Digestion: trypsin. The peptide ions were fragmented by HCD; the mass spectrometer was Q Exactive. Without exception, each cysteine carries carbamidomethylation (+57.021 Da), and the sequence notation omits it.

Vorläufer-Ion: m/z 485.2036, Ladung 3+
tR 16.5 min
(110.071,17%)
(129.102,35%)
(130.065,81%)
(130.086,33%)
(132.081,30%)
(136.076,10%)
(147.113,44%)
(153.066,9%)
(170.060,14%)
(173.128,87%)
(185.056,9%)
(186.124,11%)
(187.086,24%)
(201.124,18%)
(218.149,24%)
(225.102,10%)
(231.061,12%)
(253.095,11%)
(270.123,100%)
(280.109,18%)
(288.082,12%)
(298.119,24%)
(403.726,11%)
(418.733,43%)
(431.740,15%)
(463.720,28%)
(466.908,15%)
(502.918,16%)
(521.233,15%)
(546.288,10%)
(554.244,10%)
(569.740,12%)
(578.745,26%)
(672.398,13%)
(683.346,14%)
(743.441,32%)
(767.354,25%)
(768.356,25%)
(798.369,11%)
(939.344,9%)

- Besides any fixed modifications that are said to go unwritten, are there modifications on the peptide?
  Yes, cyclisation to pyroglutamate on the N-terminus.

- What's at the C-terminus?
  The residue is lysine (K).

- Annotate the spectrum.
  imm(H) 110.07; y(1)-H2O+ 129.10; y(1)-NH3+ 130.09; y(1)+ 147.11; y(2)-NH3+ 201.12; y(2)+ 218.15; internal-DD 231.06; internal-DH 253.10; a(2)+ 270.12; b(2)-H2O+ 280.11; internal-DDG 288.08; b(2)+ 298.12; y(9)++ 463.72; y(10)++ 521.23; y(5)+ 546.29; y(11)-H2O++ 569.74; y(11)++ 578.75; y(6)+ 683.35; y(7)+ 798.37

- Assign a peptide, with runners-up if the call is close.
  [Gln->pyro-Glu]-QWDDGADHDNVAK
ID confidence: 99%

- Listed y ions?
  y1, y2, y5, y6, y7, y9, y10 and y11.